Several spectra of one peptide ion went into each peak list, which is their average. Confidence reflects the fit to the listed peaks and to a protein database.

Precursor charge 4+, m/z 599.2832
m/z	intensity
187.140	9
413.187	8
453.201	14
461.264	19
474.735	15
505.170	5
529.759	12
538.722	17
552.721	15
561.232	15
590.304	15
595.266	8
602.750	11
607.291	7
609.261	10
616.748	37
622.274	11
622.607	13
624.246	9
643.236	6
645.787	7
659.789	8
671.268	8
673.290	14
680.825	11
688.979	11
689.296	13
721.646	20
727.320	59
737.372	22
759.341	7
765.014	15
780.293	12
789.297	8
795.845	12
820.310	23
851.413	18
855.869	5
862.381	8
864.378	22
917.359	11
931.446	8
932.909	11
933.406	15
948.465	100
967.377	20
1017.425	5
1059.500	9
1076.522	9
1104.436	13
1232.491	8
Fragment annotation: y5 (461.264), y6 +E (590.304), y7 +F (737.372), y8 +N (851.413), y9 +P (948.465), y9^2+ (474.735), y10 +Q (1076.522), y11^2+ +H (607.291), y12^2+ +F (680.825), y14^2+ +DD (795.845), y15^2+ +H (864.378), y16^2+ +H (932.909), y16^3+ (622.274), y18^3+ +TV (688.979), y19^3+ +D (727.320), y20^3+ +L (765.014), b11^2+ (659.789), y9-17 (931.446), y10-17 (1059.500), y10-18^2+ (529.759), y15-17^2+ (855.869), a2 (187.140), FHQ internal (413.187), DTVH internal (453.201), HHDD internal (505.170), y16^3+ iso1 (622.607), y16^2+ iso1 (933.406)
Leading candidate: TLDTVHHDDFHQPNFEGGSIK (99%)
Modified residues: none
Chemical formula: C105H152N30O35
Calculated monoisotopic mass: 2393.1036 Da
Intensity explained: 60%
Protein match: Phospholipase D alpha 1 (PLD1, Q43270)

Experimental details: The specimen is from Zea mays. How were the ions fragmented? By CID.